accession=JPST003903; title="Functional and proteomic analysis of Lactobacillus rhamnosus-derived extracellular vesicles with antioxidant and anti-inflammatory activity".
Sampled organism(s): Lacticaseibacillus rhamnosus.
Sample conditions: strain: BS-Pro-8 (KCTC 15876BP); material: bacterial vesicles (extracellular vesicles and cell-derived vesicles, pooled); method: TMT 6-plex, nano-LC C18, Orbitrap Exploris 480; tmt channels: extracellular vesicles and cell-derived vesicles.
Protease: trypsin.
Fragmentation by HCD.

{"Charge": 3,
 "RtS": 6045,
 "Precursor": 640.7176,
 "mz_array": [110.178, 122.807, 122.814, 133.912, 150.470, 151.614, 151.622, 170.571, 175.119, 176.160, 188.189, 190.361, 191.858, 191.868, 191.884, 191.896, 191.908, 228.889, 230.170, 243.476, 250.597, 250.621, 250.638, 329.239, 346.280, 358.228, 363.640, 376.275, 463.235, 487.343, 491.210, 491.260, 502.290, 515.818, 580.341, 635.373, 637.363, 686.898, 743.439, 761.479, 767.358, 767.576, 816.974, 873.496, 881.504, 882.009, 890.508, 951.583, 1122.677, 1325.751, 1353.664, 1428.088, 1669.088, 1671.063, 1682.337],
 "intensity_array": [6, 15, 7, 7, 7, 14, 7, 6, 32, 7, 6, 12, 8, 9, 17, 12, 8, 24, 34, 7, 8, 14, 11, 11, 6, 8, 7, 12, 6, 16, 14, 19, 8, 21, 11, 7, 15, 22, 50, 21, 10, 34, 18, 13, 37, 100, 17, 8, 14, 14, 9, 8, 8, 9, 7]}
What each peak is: 743.439: b9²⁺ | 230.170: whole tag | 175.119: y1 | 686.898: b8²⁺ | 515.818: b5²⁺ | 761.479: y6 | 816.974: b10²⁺ | 890.508: y7 | 637.363: b7²⁺ | 580.341: b6²⁺ | 358.228: b1
Match: [+229.1629]-QTVK[+229.1629]DENVLFLR
Match probability: 0.99
Matched intensity: 30%; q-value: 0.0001; Taxon: Lacticaseibacillus rhamnosus